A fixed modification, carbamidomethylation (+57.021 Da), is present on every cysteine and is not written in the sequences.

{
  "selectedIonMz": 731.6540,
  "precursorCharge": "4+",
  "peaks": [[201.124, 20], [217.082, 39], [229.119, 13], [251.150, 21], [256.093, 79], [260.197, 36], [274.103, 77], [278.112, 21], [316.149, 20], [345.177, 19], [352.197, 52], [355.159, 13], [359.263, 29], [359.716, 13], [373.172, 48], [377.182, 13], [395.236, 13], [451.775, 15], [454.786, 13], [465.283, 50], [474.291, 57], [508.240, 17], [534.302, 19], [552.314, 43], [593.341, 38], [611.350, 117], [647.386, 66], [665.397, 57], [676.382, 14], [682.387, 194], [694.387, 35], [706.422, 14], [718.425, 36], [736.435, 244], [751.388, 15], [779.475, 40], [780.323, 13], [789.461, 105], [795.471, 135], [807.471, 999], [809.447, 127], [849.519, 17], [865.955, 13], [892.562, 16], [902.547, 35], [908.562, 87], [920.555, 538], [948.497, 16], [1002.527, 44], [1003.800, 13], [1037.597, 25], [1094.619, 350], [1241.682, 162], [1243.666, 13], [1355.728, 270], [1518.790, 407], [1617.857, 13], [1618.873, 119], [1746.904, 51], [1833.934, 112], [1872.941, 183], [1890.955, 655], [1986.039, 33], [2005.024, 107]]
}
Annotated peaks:
mz,ion
260.197,y2 +LK
359.263,y3 +V
474.291,y4 +D
611.350,y5 +H
682.387,y6 +A
795.471,y7 +L
908.562,y8 +L
1037.597,y9 +E
1094.619,y10 +G
1241.682,y11 +F
1355.728,y12 +N
1518.790,y13 +Y
1617.857,y14 +V
1746.904,y15 +E
1833.934,y16 +S
1890.955,y17 +G
1002.527,y18²⁺ +L
352.197,b3 +TLH
465.283,b4 +L
552.314,b5 +S
665.397,b6 +L
736.435,b7 +A
807.471,b8 +A
920.555,b9 +L
593.341,y5-H2O
751.388,y13-NH3²⁺
1872.941,y17-H2O
1986.039,y18-H2O
534.302,b5-H2O
647.386,b6-H2O
718.425,b7-H2O
359.716,b7-H2O²⁺
789.461,b8-H2O
395.236,b8-H2O²⁺
902.547,b9-H2O
451.775,b9-H2O²⁺
779.475,a8
892.562,a9
201.124,int(LS)
217.082,int(SE)
229.119,int(EV)
251.150,int(LH)
256.093,int(GSE-H2O)
274.103,int(GSE)
278.112,int(YN)
316.149,int(SEV)
373.172,int(GSEV)
377.182,int(VYN)
Ranking:
* TLHLSLAALLGSEVYNFGELLAHDVLK	99%
Mods: none
Chemical formula: C135H215N33O39
Precursor error: +0.5 ppm
Share of listed intensity explained: 91%
Bonds covered: 23 of 26
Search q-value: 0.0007
Order not fixed by the main ion series: T1-H3, L26-K27

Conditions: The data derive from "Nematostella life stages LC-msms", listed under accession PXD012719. The biological source of the sample is Nematostella vectensis. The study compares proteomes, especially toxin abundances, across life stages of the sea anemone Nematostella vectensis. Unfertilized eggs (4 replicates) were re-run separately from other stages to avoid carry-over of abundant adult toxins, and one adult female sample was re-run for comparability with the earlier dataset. Enzyme: trypsin. The spectra were recorded on Q Exactive. Charge deconvolution was applied to those fragments whose charge was readable.